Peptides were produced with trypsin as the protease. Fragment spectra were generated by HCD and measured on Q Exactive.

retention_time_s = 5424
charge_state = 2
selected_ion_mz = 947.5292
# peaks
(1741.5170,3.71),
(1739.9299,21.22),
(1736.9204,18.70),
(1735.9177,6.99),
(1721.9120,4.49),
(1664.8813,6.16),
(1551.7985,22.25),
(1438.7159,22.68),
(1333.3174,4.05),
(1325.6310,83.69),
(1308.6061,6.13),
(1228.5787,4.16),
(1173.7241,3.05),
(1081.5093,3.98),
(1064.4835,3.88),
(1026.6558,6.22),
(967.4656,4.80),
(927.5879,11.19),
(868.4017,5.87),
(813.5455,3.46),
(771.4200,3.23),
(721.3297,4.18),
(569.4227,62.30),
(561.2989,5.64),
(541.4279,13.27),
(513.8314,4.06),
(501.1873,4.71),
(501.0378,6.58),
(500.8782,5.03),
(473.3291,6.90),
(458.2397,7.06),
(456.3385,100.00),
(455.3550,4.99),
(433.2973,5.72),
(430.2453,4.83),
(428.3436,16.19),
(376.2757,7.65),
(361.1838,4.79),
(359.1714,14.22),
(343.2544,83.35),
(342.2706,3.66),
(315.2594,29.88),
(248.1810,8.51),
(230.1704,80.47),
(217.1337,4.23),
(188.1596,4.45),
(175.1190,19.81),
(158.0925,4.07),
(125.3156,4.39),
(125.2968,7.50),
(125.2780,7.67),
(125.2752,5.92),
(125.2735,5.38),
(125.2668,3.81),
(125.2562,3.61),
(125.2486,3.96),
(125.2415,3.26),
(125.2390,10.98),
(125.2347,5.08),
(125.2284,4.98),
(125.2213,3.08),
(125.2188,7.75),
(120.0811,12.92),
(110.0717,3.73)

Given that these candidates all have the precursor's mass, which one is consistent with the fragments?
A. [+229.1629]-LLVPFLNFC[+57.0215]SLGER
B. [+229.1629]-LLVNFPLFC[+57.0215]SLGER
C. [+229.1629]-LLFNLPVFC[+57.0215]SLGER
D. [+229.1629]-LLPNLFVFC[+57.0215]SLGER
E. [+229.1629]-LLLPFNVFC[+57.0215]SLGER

It is E, [+229.1629]-LLLPFNVFC[+57.0215]SLGER.

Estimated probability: 99%
Peak identities:
175.1190: y(1)
361.1838: y(3)
561.2989: y(5)
721.3297: y(6)
868.4017: y(7)
967.4656: y(8)
1081.5093: y(9)
1228.5787: y(10)
1325.6310: y(11)
1438.7159: y(12)
1551.7985: y(13)
343.2544: b(1)
456.3385: b(2)
569.4227: b(3)
813.5455: b(5)
927.5879: b(6)
1026.6558: b(7)
1173.7241: b(8)
158.0925: y(1)-NH3
1064.4835: y(9)-NH3
1308.6061: y(11)-NH3
315.2594: a(1)
428.3436: a(2)
541.4279: a(3)
359.1714: int. PFN
458.2397: int. PFNV
120.0811: Imm-F
230.1704: intact tag